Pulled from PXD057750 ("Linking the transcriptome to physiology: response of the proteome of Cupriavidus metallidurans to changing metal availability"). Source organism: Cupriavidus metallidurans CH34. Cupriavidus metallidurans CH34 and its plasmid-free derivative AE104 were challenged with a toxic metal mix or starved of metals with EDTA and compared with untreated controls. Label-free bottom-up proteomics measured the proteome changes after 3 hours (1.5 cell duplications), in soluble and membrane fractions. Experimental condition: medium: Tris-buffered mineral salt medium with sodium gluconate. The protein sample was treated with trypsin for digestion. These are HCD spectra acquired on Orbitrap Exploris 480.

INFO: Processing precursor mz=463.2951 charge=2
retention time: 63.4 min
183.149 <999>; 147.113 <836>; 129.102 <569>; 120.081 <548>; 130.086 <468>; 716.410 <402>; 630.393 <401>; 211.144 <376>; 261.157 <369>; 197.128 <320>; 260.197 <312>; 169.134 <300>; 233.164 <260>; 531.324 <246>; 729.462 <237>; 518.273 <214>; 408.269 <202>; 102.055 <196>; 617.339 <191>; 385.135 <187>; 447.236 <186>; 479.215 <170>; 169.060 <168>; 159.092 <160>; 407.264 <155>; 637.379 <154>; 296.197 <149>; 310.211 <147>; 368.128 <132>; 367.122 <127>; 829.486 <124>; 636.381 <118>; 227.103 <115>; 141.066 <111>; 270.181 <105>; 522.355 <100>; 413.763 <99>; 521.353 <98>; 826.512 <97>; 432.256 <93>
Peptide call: VPVVVGLSR
Match probability: 0.99
Other possibilities: none found
Modified residues: none
Elemental formula: C42H76N12O11
Intensity explained: 19%
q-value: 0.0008
Organism: Cupriavidus metallidurans
Precursor neutral mass: 924.576 Da
Order not shown by the fragments: G6-R9
Fragment matches: [(432.26, "y4"), (531.32, "y5"), (630.39, "y6"), (729.46, "y7"), (826.51, "y8"), (413.76, "y8 2+"), (197.13, "b2"), (296.20, "b3"), (169.13, "a2")]